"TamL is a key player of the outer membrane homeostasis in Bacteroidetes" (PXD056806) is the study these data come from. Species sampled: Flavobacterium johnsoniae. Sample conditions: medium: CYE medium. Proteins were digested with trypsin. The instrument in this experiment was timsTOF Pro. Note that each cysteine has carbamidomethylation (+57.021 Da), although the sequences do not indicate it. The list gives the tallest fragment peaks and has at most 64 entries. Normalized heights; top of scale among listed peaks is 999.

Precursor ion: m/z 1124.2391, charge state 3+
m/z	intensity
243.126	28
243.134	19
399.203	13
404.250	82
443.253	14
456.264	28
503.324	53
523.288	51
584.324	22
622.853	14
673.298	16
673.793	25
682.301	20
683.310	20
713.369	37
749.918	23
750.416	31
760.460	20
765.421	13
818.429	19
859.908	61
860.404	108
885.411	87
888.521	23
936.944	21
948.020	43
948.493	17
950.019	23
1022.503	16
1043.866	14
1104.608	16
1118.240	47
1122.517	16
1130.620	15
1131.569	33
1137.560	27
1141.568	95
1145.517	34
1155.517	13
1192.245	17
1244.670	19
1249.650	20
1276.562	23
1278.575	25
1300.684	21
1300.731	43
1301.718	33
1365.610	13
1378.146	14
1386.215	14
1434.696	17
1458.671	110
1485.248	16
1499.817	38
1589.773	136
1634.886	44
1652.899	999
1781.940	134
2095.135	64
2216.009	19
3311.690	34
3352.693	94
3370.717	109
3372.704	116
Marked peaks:
404.250 → y4
503.324 → y5
760.460 → y8
888.521 → y9
1130.620 → y11
1300.731 → y13
749.918 → y15²⁺
1652.899 → y17
1781.940 → y18
948.020 → y19²⁺
2095.135 → y21
456.264 → b4
584.324 → b5
713.369 → b6
885.411 → b8
1145.517 → b10
1276.562 → b11
1589.773 → b14
1634.886 → y17-H2O
818.429 → y17-NH3²⁺
1104.608 → y22-H2O²⁺
1458.671 → b13-H2O
1118.240 → prec-H2O³⁺
3370.717 → prec
243.134 → internal-LE
443.253 → internal-SILE
523.288 → internal-PGPTGI
750.416 → y15²⁺ M+1
Interpretation: VGIWQEGDPYMSILEPGPTGINQQGTVVGSIK
Probability correct: 0.99
Mods: none
Mass error: +1.2 ppm
Matched intensity: 68%
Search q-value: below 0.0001
Residues the ladder does not order: V1-W4, G7-D8, P9-Y10, S12-I13, P16-G17, P18-T19, G20-I21, N22-Q23, G25-V27, G29-K32